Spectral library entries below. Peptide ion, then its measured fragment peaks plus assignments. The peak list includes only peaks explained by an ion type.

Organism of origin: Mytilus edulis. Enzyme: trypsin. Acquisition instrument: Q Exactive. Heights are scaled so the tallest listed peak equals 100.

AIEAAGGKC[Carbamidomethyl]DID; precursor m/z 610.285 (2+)
86.097 ... 93 "immonium L/I"
102.055 ... 11 "immonium E"
133.042 ... 4 "immonium C(cam)"
134.044 ... 8 "y1"
157.133 ... 100 "a2"
173.092 ... 8 "int. EA-CO"
183.076 ... 5 "int. EA-H2O"
185.128 ... 62 "b2"
186.122 ... 8 "int. GK"
201.086 ... 10 "int. EA"
243.143 ... 7 "int. GGK"
272.124 ... 6 "int. EAA"
276.064 ... 9 "int. C[Carbamidomethyl]D"
314.170 ... 27 "b3"
385.209 ... 10 "b4"
389.147 ... 8 "int. C[Carbamidomethyl]DI"
403.174 ... 7 "int. GGKC[Carbamidomethyl]"
461.178 ... 7 "int. GKC[Carbamidomethyl]D"
517.246 ... 4 "int. KC[Carbamidomethyl]DI"
522.184 ... 5 "y4"
650.277 ... 5 "y5"
707.296 ... 6 "y6"
764.323 ... 22 "y7"
835.362 ... 14 "y8"
906.400 ... 10 "y9"
973.437 ... 25 "b10"
1017.421 ... 6 "y10-H2O"
1035.441 ... 9 "y10"
Assignment confidence: 0.99

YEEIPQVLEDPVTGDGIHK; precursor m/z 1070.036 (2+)
147.113 ... 4 "y1"
226.118 ... 47 "int. PQ"
265.118 ... 43 "a2"
284.171 ... 11 "y2"
293.112 ... 68 "b2"
325.185 ... 31 "int. PQV"
422.155 ... 72 "b3"
454.274 ... 22 "y4"
470.220 ... 7 "int. PVTGD"
535.242 ... 8 "b4"
626.321 ... 9 "y6"
682.338 ... 13 "int. PQVLED"
727.363 ... 7 "y7"
802.920 ... 10 "y15++"
923.495 ... 100 "y9"
1038.518 ... 22 "y10"
1167.555 ... 25 "y11"
1280.636 ... 30 "y12"
1281.641 ... 30 "y12 13C"
1604.821 ... 62 "y15"
1605.827 ... 70 "y15 13C"
Assignment confidence: 0.99